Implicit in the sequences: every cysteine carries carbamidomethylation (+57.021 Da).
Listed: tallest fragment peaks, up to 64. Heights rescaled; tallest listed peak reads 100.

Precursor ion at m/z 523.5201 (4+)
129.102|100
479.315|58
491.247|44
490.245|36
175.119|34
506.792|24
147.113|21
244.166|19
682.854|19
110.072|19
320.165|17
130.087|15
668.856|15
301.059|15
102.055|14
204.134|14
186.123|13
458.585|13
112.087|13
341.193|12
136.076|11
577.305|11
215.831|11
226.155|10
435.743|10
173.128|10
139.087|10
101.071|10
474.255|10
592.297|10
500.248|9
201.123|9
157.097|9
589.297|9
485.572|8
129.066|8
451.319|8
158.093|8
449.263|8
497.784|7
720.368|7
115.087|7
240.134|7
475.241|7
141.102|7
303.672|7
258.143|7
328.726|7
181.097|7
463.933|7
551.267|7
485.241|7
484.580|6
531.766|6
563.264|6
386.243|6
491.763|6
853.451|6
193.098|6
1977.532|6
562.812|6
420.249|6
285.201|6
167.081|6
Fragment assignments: nothing assigned
Putative IDs: no confident match
Measured neutral mass: 2090.051 Da

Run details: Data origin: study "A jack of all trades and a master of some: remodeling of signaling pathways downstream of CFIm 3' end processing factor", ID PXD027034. The sample material stems from Homo sapiens. Experimental condition: material: cultured cells (cell line). The instrument in this experiment was Q Exactive HF.